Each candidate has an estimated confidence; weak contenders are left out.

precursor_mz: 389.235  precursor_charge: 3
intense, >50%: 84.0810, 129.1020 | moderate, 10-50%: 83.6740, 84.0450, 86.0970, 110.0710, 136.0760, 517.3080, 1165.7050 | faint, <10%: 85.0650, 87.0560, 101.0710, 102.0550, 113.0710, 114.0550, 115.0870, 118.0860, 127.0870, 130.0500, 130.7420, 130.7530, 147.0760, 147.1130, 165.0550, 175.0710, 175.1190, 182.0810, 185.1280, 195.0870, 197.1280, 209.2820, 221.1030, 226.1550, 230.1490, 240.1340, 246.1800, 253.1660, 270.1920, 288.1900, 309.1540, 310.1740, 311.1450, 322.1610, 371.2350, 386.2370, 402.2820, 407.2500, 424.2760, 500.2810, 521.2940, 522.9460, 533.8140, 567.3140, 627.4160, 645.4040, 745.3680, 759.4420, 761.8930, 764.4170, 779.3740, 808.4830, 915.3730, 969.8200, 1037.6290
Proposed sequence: IRHNKDRKV
Confidence in the match: near certain, 99%
Formula: C49H88N20O13
Calculated monoisotopic mass: 1164.6840 Da
Intensity explained: 47%
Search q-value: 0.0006
From protein: Large ribosomal subunit protein eL18 (RPL18, Q07020)
Residues: 5-13
Neutral mass: 1164.683 Da
Ions assigned: {"immonium K-NH3": 84.0810, "immonium L/I": 86.0970, "immonium N": 87.0560, "immonium H": 110.0710, "y1": 118.0860, "b2-NH3^2+": 127.0870, "y2": 246.1800, "b2-NH3": 253.1660, "b2": 270.1920, "y3": 402.2820, "b3": 407.2500, "y4-NH3": 500.2810, "y4": 517.3080, "b4": 521.2940, "y5": 645.4040, "y6": 759.4420, "b6": 764.4170}

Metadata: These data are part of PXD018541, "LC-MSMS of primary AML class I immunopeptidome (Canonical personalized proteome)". The sample was taken from Homo sapiens. No digest: the peptides were measured without adding a protease. Run on Q Exactive HF.